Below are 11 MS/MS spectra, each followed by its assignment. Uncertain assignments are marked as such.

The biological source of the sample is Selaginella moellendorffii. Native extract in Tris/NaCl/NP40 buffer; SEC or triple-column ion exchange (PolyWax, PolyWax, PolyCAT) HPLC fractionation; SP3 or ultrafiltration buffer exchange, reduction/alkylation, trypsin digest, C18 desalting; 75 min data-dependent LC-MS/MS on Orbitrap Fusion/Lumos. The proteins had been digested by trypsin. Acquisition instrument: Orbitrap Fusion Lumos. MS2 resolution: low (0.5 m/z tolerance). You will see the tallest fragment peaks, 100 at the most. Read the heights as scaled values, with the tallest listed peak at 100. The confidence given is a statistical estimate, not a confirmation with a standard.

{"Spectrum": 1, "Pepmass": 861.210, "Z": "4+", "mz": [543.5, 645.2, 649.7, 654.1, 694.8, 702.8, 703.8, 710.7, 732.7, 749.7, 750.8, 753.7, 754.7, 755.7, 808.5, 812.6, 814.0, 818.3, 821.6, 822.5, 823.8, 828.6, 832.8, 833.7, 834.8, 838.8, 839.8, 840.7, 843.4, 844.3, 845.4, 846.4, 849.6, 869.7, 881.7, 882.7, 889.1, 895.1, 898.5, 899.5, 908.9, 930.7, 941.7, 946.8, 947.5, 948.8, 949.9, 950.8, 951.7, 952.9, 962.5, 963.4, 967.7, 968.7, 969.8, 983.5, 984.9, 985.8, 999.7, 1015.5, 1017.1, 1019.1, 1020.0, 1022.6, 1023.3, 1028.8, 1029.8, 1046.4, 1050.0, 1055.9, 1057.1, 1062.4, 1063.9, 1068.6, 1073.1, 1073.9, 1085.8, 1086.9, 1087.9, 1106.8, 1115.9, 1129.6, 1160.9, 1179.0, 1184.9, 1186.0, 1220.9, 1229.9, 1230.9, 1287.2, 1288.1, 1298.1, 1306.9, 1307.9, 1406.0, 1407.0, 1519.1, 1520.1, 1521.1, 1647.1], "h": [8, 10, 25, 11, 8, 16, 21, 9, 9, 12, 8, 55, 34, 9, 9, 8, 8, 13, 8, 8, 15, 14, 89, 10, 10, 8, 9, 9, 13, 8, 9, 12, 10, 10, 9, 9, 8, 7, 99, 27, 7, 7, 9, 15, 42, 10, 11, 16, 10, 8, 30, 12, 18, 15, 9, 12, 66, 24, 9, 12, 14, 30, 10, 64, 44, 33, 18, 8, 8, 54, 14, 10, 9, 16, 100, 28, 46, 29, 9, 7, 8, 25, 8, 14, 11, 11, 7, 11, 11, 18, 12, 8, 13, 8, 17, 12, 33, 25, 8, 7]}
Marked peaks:
732.7: y6
869.7: y7
984.9: y8
1085.8: y9
1184.9: y10
1298.1: y11
649.7: y11++
962.5: y17++
832.8: y23+++
1028.8: y28+++
749.7: b7
908.9: b18++
1073.1: b21++
753.7: b22+++
1229.9: b24++
1055.9: b30+++
889.1: y16-H2O++
828.6: b8-H2O
930.7: b9-NH3
1220.9: b24-H2O++
947.5: b27+++ or b9
985.8: y8 M+1
1086.9: y9 M+1
Likeliest peptide: DGSVSFRPTGSSQ[+0.9840]VLKPATLDLVTDHEILVMK
Match confidence: weak, 45%
Other contenders: DGSVSFRPTGSSQVLKPATLDLVTDHEILVMK at M+1 [weak, 45%]
The 1 Da shift has two readings: isotope or deamidation.

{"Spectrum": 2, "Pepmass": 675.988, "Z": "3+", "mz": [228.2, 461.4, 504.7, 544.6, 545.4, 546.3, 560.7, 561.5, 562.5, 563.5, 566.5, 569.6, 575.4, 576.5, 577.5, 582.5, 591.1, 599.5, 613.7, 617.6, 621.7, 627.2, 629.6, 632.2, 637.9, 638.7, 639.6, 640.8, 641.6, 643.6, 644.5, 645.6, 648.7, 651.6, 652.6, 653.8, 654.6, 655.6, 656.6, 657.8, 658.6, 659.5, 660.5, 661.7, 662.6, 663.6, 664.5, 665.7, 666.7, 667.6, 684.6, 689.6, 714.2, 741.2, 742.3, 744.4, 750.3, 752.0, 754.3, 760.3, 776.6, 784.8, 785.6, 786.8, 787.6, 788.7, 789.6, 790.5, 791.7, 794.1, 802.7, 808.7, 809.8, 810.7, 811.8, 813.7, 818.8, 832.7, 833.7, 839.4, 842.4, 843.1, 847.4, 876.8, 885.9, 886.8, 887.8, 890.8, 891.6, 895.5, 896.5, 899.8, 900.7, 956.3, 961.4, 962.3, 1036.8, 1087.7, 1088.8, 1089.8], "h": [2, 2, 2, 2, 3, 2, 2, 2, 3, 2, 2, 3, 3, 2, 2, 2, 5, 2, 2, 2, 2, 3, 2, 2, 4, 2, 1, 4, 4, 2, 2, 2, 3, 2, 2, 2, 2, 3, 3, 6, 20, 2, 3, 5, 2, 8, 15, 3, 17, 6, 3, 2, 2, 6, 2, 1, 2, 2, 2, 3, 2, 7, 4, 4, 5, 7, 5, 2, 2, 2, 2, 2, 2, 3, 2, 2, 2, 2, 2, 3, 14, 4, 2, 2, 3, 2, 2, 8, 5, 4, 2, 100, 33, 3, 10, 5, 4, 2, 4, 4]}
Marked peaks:
842.4: y14++
899.8: y15++
658.6: b6
659.5: b6 M+1
Likeliest peptide: NLDDSIDDETLKQEFSR at M+1
Match confidence: very strong, 98%
Formula: C84H133N23O35
Cleavages seen: 3 of 16

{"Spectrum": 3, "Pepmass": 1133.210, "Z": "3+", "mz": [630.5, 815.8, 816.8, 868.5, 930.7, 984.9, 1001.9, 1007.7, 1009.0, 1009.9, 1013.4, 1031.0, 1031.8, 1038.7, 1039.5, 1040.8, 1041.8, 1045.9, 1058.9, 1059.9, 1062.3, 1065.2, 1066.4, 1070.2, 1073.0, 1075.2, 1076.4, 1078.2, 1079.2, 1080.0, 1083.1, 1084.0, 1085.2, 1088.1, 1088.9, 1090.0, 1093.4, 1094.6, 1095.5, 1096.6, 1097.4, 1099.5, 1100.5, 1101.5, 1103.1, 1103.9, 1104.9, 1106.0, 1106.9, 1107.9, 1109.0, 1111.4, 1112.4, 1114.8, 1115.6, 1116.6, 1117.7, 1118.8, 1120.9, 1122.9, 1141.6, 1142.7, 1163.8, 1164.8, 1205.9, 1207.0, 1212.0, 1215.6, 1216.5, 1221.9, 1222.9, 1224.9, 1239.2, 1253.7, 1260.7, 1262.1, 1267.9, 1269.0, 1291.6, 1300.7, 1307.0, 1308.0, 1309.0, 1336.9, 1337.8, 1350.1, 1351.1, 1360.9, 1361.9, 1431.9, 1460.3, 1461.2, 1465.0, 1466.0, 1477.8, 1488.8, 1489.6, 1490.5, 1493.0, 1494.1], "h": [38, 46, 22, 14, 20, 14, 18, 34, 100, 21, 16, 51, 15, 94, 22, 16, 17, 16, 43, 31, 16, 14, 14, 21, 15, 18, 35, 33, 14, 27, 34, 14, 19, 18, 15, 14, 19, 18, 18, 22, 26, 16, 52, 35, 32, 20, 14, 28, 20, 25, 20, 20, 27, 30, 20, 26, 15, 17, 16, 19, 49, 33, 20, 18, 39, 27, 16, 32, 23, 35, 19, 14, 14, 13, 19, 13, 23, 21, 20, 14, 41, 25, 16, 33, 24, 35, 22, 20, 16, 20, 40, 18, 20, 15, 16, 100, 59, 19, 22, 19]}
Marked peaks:
630.5: y6
815.8: y8
930.7: y9
1001.9: y10
1058.9: y11
1205.9: y12
1307.0: y13
1493.0: y14
1031.0: y19++
1350.1: y24++
1431.9: y25++
1460.3: y26++
1488.8: y27++
1038.7: y28+++
1040.8: y11-H2O
816.8: y8 M+1
1059.9: y11 M+1
1207.0: y12 M+1
1308.0: y13 M+1
1494.1: y14 M+1
Likeliest peptide: VALHGGYYN[+0.9840]FVDGAFEYWTFGADGKPGEISK at M+1
Match confidence: weak, 60%
Other contenders: VALHGGYYNFVDGAFEYWTFGADGKPGEISK at M+2 [very weak, 30%]
The 1 Da shift has two readings: isotope or deamidation.

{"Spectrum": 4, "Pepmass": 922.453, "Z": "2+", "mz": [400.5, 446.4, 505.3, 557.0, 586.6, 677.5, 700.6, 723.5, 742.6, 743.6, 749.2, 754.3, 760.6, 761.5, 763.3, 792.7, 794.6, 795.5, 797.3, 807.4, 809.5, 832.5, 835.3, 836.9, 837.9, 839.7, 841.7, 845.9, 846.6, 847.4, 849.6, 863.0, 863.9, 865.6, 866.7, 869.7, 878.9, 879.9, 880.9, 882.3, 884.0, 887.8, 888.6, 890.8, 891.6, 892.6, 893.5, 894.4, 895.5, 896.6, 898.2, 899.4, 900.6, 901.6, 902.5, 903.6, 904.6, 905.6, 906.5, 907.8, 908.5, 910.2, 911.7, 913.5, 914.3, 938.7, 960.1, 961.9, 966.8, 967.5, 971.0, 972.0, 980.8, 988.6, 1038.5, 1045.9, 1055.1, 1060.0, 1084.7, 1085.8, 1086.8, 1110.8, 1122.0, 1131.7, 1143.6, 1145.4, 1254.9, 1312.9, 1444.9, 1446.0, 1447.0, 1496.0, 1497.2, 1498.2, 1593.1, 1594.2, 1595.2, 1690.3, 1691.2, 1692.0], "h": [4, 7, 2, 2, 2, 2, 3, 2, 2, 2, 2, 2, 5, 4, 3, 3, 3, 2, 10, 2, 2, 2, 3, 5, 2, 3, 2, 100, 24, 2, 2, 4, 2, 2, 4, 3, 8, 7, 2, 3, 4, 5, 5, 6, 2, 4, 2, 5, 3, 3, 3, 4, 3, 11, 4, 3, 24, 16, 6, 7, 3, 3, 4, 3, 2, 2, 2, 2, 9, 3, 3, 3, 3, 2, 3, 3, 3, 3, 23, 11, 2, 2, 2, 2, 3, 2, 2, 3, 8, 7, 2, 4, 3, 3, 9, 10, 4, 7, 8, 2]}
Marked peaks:
400.5: y3
700.6: y6
1084.7: y10
1496.0: y15
1593.1: y16
797.3: y16++
845.9: y17++
446.4: b5
760.6: b9
1444.9: b16
742.6: b9-H2O
839.7: b10-H2O
1085.8: y10 M+1
1446.0: b16 M+1
1497.2: y15 M+1
1594.2: y16 M+1
Likeliest peptide: GPPPPSGGLPGTENADQPR
Match confidence: very strong, 99%
Formula: C78H122N24O28
Cleavages seen: 7 of 18

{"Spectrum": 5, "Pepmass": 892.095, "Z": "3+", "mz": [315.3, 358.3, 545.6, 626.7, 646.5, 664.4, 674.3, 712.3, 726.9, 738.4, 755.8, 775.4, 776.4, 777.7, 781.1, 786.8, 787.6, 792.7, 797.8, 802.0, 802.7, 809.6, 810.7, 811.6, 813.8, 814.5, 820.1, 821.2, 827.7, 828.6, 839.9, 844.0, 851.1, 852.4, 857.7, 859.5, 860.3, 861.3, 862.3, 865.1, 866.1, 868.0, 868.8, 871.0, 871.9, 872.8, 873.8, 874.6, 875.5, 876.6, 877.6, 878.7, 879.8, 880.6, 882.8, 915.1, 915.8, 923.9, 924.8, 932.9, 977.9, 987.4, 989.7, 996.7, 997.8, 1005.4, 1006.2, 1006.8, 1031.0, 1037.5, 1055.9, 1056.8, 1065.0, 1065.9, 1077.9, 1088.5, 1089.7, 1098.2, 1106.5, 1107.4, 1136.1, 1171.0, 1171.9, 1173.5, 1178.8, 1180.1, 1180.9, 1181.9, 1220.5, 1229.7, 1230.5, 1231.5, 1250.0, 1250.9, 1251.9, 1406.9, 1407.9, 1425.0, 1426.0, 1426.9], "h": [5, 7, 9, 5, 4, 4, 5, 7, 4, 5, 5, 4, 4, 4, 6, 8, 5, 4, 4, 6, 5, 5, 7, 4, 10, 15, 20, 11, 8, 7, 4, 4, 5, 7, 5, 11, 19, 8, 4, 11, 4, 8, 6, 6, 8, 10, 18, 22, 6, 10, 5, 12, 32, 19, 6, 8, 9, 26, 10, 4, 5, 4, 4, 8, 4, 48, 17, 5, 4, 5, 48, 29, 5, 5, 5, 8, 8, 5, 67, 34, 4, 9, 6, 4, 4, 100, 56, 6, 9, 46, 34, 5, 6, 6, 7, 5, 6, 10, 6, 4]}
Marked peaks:
545.6: y9++
860.3: y15++
923.9: y16++
1005.4: y17++
1055.9: y18++
1106.5: y19++
1180.1: y20++
1229.7: y21++
820.1: y21+++
996.7: y17-H2O++
1171.0: y20-H2O++
1220.5: y21-H2O++
Likeliest peptide: SQVFTTYQDQQ[+0.9840]SAVSIHVYEGER at M+1
Match confidence: very weak, 30%
Other contenders: SQVFTTYQ[+0.9840]DQQSAVSIHVYEGER at M+1 [very weak, 30%]; SQVFTTYQDQ[+0.9840]QSAVSIHVYEGER at M+1 [very weak, 5%]

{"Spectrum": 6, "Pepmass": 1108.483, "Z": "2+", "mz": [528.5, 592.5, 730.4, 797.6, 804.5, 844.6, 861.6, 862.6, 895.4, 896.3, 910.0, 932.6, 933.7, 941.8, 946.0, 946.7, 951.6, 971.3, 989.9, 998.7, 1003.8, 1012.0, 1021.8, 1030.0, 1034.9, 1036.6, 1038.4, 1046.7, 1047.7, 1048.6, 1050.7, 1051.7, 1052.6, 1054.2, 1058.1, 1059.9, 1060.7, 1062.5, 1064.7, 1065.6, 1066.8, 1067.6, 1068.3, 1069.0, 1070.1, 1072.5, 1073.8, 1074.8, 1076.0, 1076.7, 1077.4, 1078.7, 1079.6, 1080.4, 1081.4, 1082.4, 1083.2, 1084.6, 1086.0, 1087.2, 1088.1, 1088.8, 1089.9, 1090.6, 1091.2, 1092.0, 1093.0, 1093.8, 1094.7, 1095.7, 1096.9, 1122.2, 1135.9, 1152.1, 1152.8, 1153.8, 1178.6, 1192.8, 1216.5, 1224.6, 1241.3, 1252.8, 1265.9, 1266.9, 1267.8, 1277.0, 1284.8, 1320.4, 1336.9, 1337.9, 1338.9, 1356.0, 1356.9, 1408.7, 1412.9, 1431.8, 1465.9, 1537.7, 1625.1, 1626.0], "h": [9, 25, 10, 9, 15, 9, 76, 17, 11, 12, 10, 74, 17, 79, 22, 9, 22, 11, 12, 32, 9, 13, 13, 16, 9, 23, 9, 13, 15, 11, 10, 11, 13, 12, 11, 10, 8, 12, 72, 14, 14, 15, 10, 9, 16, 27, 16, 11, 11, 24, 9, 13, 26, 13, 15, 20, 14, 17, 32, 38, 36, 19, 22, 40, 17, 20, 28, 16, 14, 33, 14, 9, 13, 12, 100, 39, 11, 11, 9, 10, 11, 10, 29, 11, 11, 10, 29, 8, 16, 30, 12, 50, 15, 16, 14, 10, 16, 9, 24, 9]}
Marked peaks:
592.5: y5
804.5: y7
861.6: y8
932.6: y9
1095.7: y10
1152.8: y11
1265.9: y12
1336.9: y13
1465.9: y14
941.8: y17++
998.7: y18++
951.6: b8
1064.7: b9
1284.8: b11
1356.0: b12
1412.9: b13
844.6: y8-NH3
1078.7: y10-NH3
1046.7: b9-H2O
1047.7: b9-NH3
1267.8: b11-NH3
933.7: y9 M+1
1048.6: b9-NH3 M+1
1065.6: b9 M+1
1096.9: y10 M+1
1153.8: y11 M+1
1266.9: y12 M+1
1356.9: b12 M+1
Likeliest peptide: GYNPTW[+31.9898]EAIGYAGPDPNSM[+15.9949]K
Match confidence: strong, 85%
Formula: C97H138N24O34S
Cleavages seen: 11 of 19

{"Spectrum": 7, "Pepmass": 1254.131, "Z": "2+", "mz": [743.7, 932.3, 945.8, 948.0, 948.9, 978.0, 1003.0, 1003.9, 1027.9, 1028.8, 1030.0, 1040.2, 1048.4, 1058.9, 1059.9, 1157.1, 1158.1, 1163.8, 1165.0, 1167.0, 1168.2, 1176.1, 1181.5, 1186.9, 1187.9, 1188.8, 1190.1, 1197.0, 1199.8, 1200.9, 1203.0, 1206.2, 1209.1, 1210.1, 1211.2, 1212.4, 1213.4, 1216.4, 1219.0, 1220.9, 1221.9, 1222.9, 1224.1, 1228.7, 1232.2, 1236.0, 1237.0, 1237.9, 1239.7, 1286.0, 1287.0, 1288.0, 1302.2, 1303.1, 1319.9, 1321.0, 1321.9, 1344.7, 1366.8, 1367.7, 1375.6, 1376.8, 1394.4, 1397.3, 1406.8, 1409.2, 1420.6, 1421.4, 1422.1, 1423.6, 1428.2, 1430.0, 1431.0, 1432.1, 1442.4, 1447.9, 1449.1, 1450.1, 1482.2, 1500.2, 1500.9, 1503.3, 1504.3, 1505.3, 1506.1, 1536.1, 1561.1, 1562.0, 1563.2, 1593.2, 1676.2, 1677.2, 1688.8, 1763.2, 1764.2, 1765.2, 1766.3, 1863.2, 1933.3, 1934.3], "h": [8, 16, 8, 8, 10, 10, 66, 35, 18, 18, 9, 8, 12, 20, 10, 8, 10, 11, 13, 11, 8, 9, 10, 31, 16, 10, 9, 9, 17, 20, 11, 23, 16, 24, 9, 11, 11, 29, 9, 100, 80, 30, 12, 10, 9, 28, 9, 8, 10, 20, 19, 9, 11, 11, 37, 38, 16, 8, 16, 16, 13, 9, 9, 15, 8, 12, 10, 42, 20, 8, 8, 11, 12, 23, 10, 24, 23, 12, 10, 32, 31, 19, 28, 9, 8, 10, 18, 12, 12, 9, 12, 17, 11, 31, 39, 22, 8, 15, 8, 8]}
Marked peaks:
1163.8: y10
1220.9: y11
1319.9: y12
1447.9: y13
1561.1: y14
1763.2: y16
1933.3: y18
1197.0: y22++
743.7: b7
945.8: b9
1058.9: b10
1186.9: b11
1286.0: b12
1059.9: b10 M+1
1187.9: b11 M+1
1221.9: y11 M+1
1287.0: b12 M+1
1321.0: y12 M+1
1449.1: y13 M+1
1562.0: y14 M+1
1764.2: y16 M+1
1934.3: y18 M+1
Likeliest peptide: ISMLQAVSDLQVGDEQETFGIPK at M+2
Match confidence: very weak, 35%
Other contenders: ISMLQAVSDLQ[+0.9840]VGDEQETFGIPK at M+1 [very weak, 20%]; ISMLQAVSDLQVGDEQ[+0.9840]ETFGIPK at M+1 [very weak, 5%]
The 1 Da shift has two readings: isotope or deamidation.

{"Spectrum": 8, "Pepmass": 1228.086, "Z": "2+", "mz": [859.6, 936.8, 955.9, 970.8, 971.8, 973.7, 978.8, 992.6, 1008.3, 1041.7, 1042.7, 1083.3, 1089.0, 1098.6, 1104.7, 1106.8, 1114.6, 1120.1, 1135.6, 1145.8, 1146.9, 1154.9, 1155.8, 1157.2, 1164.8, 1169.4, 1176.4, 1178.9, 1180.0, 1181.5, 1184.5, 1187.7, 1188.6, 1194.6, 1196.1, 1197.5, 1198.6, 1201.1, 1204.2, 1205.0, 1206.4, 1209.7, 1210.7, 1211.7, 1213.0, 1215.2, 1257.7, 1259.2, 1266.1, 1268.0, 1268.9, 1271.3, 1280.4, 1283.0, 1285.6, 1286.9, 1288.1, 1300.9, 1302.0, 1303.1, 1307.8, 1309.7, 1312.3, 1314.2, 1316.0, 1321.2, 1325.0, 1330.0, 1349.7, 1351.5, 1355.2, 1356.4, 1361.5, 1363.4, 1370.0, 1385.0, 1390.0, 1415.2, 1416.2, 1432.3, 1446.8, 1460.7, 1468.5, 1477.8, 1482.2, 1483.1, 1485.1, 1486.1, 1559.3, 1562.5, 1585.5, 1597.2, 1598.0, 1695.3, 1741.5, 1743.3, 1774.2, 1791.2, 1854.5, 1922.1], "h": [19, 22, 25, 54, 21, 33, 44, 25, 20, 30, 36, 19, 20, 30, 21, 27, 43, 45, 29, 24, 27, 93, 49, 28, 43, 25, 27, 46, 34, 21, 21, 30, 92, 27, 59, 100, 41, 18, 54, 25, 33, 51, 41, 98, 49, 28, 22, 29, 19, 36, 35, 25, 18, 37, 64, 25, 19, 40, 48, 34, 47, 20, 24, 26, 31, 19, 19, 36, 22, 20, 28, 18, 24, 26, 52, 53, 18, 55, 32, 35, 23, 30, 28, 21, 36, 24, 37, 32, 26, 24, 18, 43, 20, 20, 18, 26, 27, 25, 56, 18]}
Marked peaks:
970.8: y10
1041.7: y11
1154.9: y12
1268.0: y13
1482.2: y15
1597.2: y16
1791.2: y18
973.7: b8
1187.7: b10
1300.9: b11
1485.1: b13
971.8: y10 M+1
1155.8: y12 M+1
1268.9: y13 M+1
1483.1: y15 M+1
1486.1: b13 M+1
1598.0: y16 M+1
Likeliest peptide: KYQDEGHDTIILAGAEYGSGSSR at M+1
Match confidence: very weak, 30%

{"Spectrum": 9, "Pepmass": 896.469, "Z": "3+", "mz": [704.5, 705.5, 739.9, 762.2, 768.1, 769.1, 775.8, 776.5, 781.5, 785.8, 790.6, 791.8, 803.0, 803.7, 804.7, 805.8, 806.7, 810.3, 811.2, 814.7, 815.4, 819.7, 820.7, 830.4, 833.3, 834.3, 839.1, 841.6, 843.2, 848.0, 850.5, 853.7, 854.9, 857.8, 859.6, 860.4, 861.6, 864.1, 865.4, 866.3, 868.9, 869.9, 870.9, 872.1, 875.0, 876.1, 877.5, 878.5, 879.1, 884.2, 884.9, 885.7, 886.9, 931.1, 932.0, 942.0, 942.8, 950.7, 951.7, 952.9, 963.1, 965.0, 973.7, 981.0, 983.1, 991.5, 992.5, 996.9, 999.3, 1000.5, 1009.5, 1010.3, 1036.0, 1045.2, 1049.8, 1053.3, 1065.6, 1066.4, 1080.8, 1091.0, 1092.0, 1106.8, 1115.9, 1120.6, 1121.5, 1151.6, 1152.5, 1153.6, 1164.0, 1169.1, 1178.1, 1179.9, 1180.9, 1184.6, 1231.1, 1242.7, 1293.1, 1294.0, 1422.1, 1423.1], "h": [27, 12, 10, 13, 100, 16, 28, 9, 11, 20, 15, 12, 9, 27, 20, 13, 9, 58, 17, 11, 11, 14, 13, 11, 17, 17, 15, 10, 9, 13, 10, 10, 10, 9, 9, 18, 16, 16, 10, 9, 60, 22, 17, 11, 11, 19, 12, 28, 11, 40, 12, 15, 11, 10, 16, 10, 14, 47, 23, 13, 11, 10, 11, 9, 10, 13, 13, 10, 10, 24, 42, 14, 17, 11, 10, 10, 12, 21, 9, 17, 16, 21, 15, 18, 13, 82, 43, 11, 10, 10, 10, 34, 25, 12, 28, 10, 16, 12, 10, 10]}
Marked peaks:
704.5: y7
950.7: y9
1106.8: y11
1080.8: b10
1179.9: b11
790.6: b15++
868.9: b17++
810.3: b16-H2O++
803.7: y8 or y16++
705.5: y7 M+1
951.7: y9 M+1
1180.9: b11 M+1
Likeliest peptide: LPWGELGVDLVIEGTGVFVDQEGAGK at M+2
Match confidence: moderate, 75%

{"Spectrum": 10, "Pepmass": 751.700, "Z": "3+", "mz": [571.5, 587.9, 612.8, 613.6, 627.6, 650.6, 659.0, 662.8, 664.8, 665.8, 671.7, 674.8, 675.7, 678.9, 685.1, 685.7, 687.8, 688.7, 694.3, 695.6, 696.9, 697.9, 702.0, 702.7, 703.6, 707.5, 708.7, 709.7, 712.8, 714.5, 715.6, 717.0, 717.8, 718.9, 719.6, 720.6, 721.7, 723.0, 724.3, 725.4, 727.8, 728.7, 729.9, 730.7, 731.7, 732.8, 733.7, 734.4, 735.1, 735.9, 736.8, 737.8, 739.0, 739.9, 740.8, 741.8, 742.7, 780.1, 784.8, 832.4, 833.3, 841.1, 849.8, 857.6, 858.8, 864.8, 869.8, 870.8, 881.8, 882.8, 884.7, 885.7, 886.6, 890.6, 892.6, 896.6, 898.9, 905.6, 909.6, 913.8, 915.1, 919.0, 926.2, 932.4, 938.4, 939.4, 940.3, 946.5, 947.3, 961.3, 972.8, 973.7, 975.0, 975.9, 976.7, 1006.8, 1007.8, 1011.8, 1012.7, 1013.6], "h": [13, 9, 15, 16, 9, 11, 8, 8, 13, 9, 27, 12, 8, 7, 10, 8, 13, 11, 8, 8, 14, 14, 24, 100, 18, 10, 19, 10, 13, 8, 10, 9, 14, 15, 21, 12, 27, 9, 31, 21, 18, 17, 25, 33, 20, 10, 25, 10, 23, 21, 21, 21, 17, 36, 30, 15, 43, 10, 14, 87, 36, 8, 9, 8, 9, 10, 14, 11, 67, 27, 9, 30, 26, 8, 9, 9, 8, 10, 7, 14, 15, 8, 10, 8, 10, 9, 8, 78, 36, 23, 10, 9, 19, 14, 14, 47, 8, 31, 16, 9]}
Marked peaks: none made
Likeliest peptide: none found

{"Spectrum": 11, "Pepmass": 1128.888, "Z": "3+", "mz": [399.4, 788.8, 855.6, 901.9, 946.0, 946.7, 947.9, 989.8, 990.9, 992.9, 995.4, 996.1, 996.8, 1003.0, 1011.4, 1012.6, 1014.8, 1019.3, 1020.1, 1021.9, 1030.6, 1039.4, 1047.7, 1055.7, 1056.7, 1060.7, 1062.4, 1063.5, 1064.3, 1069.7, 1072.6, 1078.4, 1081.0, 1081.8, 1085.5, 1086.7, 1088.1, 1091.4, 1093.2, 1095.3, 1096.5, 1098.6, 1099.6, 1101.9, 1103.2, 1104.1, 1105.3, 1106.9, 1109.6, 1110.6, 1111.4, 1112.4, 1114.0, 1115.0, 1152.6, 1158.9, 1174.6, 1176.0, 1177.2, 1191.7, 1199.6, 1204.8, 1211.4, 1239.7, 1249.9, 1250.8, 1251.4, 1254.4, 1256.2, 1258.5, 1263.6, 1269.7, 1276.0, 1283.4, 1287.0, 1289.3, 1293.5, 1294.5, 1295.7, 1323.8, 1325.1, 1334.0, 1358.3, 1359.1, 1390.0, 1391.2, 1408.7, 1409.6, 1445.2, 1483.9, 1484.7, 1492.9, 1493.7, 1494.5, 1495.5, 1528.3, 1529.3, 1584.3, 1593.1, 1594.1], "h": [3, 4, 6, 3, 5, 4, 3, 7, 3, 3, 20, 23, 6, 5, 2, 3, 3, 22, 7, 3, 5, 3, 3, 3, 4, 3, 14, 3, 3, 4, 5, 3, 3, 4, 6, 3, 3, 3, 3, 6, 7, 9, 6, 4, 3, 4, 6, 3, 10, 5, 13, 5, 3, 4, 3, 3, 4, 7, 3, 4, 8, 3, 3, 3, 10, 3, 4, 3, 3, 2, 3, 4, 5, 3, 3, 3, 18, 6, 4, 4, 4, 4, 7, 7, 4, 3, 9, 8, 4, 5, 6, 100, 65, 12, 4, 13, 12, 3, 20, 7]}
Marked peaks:
1098.6: y22++
1199.6: y24++
1249.9: y25++
1293.5: y26++
1358.3: y27++
1408.7: y28++
1492.9: y30++
995.4: y30+++
1528.3: y31++
1019.3: y31+++
1593.1: y32++
1062.4: y32+++
1072.6: b11
Likeliest peptide: VVEAPATESTSDSSGSSETDKDAQ[+0.9840]TIAISASLVK at M+2
Match confidence: weak, 60%